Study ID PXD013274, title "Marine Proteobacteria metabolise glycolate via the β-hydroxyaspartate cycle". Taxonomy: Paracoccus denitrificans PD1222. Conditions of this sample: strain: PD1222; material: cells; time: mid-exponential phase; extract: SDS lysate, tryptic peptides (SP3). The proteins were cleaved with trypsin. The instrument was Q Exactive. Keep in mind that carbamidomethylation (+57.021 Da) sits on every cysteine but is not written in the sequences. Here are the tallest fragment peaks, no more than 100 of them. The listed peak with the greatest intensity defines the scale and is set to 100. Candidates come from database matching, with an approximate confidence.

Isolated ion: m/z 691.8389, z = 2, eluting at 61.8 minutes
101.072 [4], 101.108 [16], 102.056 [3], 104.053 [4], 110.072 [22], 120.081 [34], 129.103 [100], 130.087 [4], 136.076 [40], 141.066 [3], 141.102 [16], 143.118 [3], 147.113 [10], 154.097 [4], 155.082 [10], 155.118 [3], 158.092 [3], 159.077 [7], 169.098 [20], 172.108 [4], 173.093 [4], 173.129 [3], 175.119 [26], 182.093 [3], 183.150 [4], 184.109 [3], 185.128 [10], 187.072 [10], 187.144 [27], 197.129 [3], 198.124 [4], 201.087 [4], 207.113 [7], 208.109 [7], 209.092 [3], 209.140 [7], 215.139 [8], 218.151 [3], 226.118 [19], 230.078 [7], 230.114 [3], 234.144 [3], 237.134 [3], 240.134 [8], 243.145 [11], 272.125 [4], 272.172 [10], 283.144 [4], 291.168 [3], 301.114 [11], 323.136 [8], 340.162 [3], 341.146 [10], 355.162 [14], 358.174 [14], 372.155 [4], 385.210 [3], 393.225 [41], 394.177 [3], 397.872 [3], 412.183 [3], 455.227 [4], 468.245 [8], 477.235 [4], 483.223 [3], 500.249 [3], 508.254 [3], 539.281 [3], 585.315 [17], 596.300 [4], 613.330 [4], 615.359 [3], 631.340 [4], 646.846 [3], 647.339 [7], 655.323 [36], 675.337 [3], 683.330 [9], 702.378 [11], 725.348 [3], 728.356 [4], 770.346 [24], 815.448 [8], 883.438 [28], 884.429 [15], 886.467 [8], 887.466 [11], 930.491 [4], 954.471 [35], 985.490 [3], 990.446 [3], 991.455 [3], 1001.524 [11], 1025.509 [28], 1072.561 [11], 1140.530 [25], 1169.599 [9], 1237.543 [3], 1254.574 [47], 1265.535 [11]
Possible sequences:
1. KNDAALDFDFAR, 99%
Formula: C61H91N17O20
Error: +0.4 ppm
Backbone bonds with an ion: 10 of 11
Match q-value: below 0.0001
Protein match: Arginine--tRNA ligase (argS, A1B373)
Taxon: Paracoccus denitrificans
Neutral mass: 1381.663 Da
Identified fragments:
m/z 101.108: a1
m/z 120.081: immonium F
m/z 158.092: y1-NH3
m/z 159.077: internal-DA-CO
m/z 175.119: y1
m/z 185.128: internal-AL
m/z 187.072: internal-DA
m/z 226.118: b2-NH3
m/z 230.078: internal-ND
m/z 243.145: b2
m/z 301.114: internal-NDA
m/z 340.162: b3-H2O
m/z 341.146: b3-NH3
m/z 358.174: b3
m/z 393.225: y3
m/z 412.183: b4-NH3
m/z 483.223: b5-NH3
m/z 500.249: b5
m/z 508.254: y4
m/z 596.300: b6-NH3
m/z 613.330: b6
m/z 655.323: y5
m/z 683.330: precursor-NH3^2
m/z 728.356: b7
m/z 770.346: y6
m/z 883.438: y7
m/z 954.471: y8
m/z 990.446: b9
m/z 991.455: b9 iso1
m/z 1025.509: y9
m/z 1140.530: y10
m/z 1237.543: y11-NH3
m/z 1254.574: y11